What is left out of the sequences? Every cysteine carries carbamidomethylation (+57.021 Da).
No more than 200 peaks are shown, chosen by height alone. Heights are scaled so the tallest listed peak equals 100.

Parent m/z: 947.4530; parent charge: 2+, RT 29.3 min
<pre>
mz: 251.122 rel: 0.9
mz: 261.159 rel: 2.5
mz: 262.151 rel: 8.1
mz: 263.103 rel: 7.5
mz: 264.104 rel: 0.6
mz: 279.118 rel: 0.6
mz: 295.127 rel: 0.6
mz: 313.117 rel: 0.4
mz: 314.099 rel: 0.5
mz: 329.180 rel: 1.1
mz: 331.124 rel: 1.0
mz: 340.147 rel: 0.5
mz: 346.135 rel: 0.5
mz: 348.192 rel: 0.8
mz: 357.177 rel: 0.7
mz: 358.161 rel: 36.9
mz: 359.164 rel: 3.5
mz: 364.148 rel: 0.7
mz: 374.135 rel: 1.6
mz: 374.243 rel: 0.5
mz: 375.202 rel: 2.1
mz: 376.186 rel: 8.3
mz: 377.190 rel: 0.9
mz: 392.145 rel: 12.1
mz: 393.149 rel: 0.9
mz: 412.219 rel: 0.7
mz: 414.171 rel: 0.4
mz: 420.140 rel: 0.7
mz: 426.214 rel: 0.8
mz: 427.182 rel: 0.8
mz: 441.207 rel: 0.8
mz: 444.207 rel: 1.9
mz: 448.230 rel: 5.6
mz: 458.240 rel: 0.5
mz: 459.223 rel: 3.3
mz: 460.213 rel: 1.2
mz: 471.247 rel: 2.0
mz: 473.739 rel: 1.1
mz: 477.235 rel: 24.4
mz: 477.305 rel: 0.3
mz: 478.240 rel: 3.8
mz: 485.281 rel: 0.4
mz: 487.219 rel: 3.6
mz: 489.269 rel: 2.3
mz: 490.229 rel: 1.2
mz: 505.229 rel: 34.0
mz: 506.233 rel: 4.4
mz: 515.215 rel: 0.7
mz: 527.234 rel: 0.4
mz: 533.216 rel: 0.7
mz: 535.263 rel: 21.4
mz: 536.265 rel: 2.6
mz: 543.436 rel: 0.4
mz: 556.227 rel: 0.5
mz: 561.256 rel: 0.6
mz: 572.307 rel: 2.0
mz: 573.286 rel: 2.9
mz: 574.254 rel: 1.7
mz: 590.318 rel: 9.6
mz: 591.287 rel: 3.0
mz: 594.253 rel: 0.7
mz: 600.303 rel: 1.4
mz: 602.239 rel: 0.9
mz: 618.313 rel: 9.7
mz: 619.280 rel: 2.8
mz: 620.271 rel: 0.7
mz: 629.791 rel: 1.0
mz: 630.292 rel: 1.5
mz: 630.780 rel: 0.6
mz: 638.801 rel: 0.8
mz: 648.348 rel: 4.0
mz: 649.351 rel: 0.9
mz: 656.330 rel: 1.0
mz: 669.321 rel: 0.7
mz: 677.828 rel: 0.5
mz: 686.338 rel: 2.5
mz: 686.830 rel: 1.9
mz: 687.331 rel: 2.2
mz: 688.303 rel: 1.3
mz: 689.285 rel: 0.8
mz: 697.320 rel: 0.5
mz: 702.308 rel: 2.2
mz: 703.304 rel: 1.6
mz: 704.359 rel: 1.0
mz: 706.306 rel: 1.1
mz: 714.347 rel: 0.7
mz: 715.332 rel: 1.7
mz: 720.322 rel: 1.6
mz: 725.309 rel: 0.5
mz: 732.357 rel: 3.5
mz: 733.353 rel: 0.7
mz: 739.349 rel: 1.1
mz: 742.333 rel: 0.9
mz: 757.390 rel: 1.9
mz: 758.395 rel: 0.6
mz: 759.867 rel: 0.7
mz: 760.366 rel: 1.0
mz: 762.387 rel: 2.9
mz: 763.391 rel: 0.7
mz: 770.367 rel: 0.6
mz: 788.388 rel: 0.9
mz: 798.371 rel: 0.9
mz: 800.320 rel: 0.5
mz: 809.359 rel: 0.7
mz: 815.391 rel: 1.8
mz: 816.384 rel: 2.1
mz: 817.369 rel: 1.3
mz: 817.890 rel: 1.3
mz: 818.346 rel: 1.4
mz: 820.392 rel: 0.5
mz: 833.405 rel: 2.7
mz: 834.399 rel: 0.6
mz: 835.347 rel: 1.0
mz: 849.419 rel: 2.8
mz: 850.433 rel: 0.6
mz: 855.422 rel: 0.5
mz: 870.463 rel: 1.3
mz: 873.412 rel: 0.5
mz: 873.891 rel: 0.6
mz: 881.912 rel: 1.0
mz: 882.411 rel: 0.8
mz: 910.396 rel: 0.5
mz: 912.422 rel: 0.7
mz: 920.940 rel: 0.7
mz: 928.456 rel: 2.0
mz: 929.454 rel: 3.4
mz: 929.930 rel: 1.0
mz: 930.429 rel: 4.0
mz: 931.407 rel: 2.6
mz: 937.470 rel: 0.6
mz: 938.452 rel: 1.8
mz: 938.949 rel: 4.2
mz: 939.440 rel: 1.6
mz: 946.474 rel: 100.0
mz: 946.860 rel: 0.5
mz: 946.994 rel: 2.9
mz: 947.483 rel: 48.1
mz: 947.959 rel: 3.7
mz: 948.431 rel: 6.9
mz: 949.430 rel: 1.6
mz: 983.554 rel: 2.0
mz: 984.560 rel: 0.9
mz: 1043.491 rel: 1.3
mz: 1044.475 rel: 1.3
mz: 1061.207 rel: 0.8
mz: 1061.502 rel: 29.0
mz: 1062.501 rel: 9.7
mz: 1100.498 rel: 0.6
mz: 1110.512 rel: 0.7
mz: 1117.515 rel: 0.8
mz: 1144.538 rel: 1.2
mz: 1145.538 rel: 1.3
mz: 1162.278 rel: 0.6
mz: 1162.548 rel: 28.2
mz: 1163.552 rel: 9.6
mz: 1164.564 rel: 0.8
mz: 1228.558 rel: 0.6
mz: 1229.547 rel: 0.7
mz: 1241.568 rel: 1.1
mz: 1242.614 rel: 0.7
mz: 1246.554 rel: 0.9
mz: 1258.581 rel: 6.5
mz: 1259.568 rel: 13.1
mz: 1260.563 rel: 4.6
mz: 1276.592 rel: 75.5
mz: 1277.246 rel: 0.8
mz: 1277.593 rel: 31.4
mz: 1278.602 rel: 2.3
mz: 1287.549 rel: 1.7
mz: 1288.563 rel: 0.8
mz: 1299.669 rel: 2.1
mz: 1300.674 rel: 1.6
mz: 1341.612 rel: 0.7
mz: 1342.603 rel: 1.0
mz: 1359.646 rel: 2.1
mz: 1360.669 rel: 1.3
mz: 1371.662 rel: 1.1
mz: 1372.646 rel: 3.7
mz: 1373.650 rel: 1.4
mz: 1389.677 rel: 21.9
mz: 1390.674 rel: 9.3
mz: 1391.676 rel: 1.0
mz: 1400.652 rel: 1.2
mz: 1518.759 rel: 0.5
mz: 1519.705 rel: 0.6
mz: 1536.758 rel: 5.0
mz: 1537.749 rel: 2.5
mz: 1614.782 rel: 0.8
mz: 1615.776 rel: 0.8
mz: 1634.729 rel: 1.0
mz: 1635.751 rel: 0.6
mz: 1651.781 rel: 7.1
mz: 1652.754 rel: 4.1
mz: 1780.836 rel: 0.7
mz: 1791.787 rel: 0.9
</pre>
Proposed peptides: {"IEDFINTDPSNISWSR": "high, 99%"}
Mass error: +0.5 ppm
Backbone bonds with an ion: 13 of 15
Measured neutral mass: 1892.891 Da
Identified fragments: 261.159 FI internal | 262.151 y2 | 263.103 DF internal | 264.104 DF internal isotope | 313.117 NTD-H2O internal | 329.180 INT internal | 331.124 NTD internal | 340.147 b3-H2O | 358.161 b3 | 359.164 b3 isotope | 374.135 EDF-H2O internal | 375.202 FIN internal | 376.186 DFI internal | 377.190 DFI internal isotope | 392.145 EDF internal | 393.149 EDF internal isotope | 412.219 PSNI internal | 444.207 INTD internal | 448.230 y3 | 473.739 y8++ | 477.235 a4 | 478.240 a4 isotope | 487.219 b4-H2O | 490.229 DFIN internal | 505.229 b4 | 506.233 b4 isotope | 535.263 y4 | 536.265 y4 isotope | 590.318 a5 | 600.303 b5-H2O | 618.313 b5 | 629.791 y11-H2O++ | 630.292 y11-NH3++ | 638.801 y11++ | 648.348 y5 | 649.351 y5 isotope | 686.338 y12-H2O++ | 686.830 y12-NH3++ | 687.331 y12-NH3++ isotope | 704.359 a6 | 714.347 b6-H2O | 715.332 b6-NH3 | 732.357 b6 | 733.353 b6 isotope | 759.867 y13-H2O++ | 760.366 y13-NH3++ | 762.387 y6 | 763.391 y6 isotope | 815.391 b7-H2O | 816.384 b7-NH3 | 833.405 b7 | 849.419 y7 | 881.912 y15-H2O++ | 882.411 y15-H2O++ isotope | 928.456 y8-H2O | 929.454 y8-NH3 | 930.429 b8-H2O | 931.407 b8-NH3 | 938.452 precursor-H2O++ | 1043.491 y9-H2O | 1044.475 y9-NH3 | 1061.502 y9 | 1062.501 y9 isotope | 1144.538 y10-H2O | 1145.538 y10-H2O isotope | 1162.548 y10 | 1163.552 y10 isotope | 1164.564 y10 2nd isotope | 1228.558 b11-H2O | 1246.554 b11 | 1258.581 y11-H2O | 1259.568 y11-NH3 | 1260.563 y11-NH3 isotope | 1276.592 y11 | 1277.593 y11 isotope | 1278.602 y11 2nd isotope | 1359.646 b12 | 1371.662 y12-H2O | 1372.646 y12-NH3 | 1373.650 y12-NH3 isotope | 1389.677 y12 | 1390.674 y12 isotope | 1391.676 y12 2nd isotope | 1519.705 y13-NH3 | 1651.781 y14

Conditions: The sample was obtained from Myxococcus xanthus DK 1622. The sample: strain: DK1622 background; material: cells. The sample was digested using trypsin. The instrument in this experiment was Orbitrap Exploris 480; ions were fragmented by HCD.